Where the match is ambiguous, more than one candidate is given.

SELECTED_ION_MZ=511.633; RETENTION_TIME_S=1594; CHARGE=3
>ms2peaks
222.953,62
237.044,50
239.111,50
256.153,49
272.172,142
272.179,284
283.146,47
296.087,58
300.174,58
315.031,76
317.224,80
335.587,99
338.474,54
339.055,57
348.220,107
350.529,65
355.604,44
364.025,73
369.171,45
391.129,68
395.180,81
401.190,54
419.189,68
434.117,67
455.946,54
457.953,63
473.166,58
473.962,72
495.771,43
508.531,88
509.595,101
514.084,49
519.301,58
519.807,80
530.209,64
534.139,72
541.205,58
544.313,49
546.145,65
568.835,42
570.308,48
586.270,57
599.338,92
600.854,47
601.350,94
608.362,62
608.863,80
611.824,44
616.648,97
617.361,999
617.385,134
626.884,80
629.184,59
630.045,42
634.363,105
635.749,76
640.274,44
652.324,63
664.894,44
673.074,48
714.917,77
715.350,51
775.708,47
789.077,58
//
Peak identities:
y3	317.224
y10^2	519.301
y11^2	568.835
y12^2	617.361
b2	300.174
a2	272.179
int(PVGPHI)	601.350
Sequence: WLPVGPHIMGKAVK (0.90)
Explained intensity: 30%
Backbone bonds with an ion: 4 of 13
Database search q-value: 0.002
Taxon: Mus musculus
Neutral mass: 1531.877 Da

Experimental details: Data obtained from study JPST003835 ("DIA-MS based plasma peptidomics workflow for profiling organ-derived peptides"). Sampled organism(s): Mus musculus. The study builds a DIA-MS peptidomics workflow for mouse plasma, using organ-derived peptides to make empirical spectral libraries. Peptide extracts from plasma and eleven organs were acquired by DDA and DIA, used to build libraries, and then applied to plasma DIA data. Conditions of this sample: material: liver; extract: endogenous peptide extract. The peptides were analyzed without enzymatic digestion. Instrument for these spectra: timsTOF HT.